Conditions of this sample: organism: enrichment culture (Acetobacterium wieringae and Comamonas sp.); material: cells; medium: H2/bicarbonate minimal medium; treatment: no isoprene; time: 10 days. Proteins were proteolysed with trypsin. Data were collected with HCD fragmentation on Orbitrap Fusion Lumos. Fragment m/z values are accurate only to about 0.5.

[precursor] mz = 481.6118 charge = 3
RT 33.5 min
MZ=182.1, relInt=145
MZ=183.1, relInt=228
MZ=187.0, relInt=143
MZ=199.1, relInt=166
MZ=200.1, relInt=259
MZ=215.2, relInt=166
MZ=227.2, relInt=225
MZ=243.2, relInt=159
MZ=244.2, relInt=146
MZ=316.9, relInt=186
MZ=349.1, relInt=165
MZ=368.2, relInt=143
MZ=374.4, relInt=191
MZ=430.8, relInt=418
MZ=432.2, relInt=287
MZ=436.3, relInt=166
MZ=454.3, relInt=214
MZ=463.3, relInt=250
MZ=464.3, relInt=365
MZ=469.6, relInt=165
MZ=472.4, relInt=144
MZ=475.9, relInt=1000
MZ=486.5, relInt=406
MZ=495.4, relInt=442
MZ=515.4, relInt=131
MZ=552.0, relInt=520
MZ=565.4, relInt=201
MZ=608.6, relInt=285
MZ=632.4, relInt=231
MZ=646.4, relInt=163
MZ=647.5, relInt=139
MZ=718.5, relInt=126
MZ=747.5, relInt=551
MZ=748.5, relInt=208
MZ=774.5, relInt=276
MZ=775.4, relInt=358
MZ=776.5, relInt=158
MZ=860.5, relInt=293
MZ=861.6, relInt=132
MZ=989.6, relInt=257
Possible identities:
1. QVLLEIDSLKER - very strong
Modified residues: none; Theoretical neutral mass: 1441.8140 Da; Precursor error: -0.3 ppm; Intensity explained: 61%; Cleavages seen: 7 of 11; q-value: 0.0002; Measured neutral mass: 1441.814 Da; Order taken from the database: Q1-V2, S8-L9, K10-R12
Fragment assignments: 200.1 = a(2), 316.9 = y(5)^2+, 374.4 = y(6)^2+, 430.8 = y(7)^2+, 432.2 = y(3), 436.3 = b(4)-18, 454.3 = b(4), 475.9 = prec-18^3+, 486.5 = y(8)-18^2+, 495.4 = y(8)^2+, 552.0 = y(9)^2+, 565.4 = b(5)-18, 608.6 = y(10)^2+, 632.4 = y(5), 747.5 = y(6), 748.5 = y(6) iso1, 860.5 = y(7), 861.6 = y(7) iso1, 989.6 = y(8)